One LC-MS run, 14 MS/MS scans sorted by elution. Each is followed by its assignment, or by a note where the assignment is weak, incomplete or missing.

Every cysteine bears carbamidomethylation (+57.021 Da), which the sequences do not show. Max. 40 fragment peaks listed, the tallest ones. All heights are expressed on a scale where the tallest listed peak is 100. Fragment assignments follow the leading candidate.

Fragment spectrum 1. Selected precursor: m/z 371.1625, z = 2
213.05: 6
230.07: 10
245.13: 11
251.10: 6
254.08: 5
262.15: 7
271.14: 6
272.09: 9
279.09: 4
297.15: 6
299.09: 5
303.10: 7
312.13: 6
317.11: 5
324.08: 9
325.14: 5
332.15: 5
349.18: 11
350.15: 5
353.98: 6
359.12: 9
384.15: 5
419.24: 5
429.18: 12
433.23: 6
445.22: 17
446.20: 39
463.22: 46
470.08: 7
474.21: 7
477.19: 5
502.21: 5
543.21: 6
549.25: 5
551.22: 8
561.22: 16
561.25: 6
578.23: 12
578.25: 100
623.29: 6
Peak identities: nothing assigned
Best candidate: none found
Neutral mass: 740.310 Da

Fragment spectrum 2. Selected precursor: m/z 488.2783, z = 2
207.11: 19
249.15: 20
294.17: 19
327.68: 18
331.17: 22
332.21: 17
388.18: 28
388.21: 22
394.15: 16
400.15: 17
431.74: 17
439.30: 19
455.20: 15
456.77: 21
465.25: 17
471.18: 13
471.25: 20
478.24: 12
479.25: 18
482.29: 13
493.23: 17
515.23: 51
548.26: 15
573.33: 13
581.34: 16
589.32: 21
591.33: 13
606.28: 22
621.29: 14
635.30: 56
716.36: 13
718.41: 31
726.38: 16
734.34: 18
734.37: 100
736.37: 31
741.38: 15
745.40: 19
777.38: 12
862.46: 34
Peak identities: nothing assigned
Best candidate: unknown
Neutral mass: 974.542 Da

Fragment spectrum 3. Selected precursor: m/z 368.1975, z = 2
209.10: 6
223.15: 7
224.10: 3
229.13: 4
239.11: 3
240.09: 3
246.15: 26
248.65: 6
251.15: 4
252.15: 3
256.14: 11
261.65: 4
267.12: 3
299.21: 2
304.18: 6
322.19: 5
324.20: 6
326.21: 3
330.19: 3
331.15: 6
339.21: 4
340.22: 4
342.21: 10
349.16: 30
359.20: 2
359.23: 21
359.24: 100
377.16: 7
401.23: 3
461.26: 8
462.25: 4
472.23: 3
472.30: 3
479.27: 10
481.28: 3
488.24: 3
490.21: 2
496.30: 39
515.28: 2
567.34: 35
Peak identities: nothing assigned
Best candidate: none found
Neutral mass: 734.380 Da

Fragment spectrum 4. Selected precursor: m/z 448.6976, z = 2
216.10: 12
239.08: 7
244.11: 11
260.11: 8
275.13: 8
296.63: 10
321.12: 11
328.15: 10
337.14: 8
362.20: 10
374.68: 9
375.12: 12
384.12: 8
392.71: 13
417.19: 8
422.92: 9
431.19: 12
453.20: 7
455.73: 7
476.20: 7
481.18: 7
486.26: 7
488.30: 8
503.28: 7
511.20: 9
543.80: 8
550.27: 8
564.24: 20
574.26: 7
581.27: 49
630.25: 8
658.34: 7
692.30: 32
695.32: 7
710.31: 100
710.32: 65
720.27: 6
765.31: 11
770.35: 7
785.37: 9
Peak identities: nothing assigned
Best candidate: no confident match
Neutral mass: 895.381 Da

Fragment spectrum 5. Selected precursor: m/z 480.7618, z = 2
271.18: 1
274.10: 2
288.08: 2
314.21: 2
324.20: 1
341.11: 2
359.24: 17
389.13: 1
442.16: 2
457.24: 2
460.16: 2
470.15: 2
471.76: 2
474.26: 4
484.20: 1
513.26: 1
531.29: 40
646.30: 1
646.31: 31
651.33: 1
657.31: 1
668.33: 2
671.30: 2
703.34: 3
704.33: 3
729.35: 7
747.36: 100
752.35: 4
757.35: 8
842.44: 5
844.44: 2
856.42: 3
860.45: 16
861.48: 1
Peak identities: nothing assigned
Best candidate: not identified
Neutral mass: 959.509 Da
Part of the spectrum fits: VLTDGDALR, charge 2, m/z 480.26; its peaks: b3 (314.21), y3 (359.24), y5 (531.29), y6 (646.31), y7 (747.36), y8 (860.45)

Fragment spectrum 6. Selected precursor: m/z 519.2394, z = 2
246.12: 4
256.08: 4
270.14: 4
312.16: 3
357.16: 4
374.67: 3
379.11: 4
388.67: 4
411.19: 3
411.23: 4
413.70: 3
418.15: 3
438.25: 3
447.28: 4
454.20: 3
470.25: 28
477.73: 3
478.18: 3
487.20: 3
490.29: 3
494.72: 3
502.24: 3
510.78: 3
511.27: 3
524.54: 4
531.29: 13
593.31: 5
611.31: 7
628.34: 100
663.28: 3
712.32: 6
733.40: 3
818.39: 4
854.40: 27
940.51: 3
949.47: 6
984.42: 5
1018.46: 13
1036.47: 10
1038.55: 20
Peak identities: nothing assigned
Best candidate: no peptide assigned
Neutral mass: 1036.464 Da

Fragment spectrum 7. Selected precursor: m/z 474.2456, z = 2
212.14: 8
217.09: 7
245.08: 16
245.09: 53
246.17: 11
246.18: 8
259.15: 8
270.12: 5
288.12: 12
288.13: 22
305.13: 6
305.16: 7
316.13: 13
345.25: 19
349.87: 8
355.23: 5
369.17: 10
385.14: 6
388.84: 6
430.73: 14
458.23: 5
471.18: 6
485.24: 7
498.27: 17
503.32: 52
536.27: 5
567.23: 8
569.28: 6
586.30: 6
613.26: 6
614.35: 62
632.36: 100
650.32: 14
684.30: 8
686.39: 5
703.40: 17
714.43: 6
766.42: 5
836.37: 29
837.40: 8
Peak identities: nothing assigned
Best candidate: unassigned
Neutral mass: 946.477 Da

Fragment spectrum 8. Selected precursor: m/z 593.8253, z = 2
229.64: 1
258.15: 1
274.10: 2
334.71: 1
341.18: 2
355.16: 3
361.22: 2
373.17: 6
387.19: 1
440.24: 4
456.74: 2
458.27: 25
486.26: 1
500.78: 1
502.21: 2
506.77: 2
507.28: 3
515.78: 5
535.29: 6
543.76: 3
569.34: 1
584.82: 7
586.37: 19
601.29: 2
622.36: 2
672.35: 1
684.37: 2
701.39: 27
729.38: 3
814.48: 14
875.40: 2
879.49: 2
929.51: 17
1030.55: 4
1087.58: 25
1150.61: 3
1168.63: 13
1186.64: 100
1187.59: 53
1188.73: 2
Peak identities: nothing assigned
Best candidate: unassigned
Neutral mass: 1185.636 Da

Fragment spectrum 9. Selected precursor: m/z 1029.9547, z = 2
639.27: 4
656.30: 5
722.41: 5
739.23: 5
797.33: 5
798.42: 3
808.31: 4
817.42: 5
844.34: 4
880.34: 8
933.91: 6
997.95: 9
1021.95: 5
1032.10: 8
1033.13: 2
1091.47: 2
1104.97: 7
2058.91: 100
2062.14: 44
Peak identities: y5 (639.27), y7 +SA (797.33), precursor-CH4SO²⁺ (997.95), precursor (2058.91)
Best candidate: DGKPQDEVVYMSAM(ox)EESK
P(correct): 50%
Lower-ranked matches: DGKPQDEVVYM(ox)SAMEESK (confidence 5%)
Neutral mass: 2057.895 Da

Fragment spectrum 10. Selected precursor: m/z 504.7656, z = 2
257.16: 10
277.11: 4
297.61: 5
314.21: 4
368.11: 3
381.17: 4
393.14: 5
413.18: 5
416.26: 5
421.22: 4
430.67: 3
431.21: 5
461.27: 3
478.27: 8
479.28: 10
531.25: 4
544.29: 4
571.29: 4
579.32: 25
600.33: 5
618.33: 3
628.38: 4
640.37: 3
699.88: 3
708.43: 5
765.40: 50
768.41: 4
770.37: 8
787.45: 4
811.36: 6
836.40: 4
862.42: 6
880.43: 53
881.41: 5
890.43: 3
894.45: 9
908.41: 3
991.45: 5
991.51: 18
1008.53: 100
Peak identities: nothing assigned
Best candidate: not identified
Neutral mass: 1007.517 Da

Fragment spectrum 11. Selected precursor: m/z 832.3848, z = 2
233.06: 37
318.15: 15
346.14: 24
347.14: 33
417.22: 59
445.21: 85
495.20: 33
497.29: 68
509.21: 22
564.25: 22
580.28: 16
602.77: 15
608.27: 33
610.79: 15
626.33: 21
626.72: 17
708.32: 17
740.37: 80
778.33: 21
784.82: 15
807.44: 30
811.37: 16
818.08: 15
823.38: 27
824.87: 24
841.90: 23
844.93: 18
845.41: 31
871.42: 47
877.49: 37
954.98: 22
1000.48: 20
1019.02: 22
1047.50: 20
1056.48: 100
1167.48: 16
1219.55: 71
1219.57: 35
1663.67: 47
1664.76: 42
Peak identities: nothing assigned
Best candidate: no peptide assigned
Neutral mass: 1662.755 Da

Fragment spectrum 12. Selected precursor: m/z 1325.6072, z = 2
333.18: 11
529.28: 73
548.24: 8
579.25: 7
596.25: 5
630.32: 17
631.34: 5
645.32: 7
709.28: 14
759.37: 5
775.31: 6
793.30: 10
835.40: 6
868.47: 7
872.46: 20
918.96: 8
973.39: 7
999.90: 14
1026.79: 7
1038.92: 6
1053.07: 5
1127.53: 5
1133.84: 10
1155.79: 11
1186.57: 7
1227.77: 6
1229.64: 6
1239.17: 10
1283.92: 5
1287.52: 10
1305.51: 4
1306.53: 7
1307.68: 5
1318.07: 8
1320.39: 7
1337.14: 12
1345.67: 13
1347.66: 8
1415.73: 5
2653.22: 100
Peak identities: nothing assigned
Best candidate: no reliable match
Neutral mass: 2649.200 Da

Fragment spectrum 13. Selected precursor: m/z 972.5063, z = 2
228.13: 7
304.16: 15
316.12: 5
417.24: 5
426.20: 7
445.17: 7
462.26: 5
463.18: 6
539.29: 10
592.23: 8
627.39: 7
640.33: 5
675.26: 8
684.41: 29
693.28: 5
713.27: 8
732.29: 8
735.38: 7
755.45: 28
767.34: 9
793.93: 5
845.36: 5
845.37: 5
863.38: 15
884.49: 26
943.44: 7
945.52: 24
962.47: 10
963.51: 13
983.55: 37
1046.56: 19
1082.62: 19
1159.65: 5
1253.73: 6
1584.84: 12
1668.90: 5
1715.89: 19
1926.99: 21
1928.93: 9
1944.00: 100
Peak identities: nothing assigned
Best candidate: unknown
Neutral mass: 1942.998 Da
Part of the spectrum fits: EFGEETGLVVEAGPLIER, charge 2, m/z 973.01; its peaks: y2 (304.16), y3 (417.24), b4 (463.18), b5 (592.23), y5 (627.39), y6 (684.41), b8 (863.38), y8 (884.49), y9 (983.55), y10 (1082.62)

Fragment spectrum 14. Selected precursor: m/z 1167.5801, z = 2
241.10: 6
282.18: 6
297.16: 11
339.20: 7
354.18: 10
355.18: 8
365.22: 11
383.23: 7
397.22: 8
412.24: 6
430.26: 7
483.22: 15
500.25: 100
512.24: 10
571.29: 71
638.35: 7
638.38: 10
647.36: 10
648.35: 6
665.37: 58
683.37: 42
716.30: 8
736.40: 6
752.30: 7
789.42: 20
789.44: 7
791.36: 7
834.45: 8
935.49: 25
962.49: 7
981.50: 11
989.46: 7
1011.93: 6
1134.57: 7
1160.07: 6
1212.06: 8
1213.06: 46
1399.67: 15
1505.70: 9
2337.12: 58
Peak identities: nothing assigned
Best candidate: unidentified
Neutral mass: 2333.146 Da

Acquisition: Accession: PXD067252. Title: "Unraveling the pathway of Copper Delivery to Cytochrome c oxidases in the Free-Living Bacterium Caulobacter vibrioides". The biological material was derived from Caulobacter vibrioides NA1000. Conditions of this sample: strain: NA1000; material: whole cells. enzyme=trypsin. Mass spectrometer: timsTOF Pro.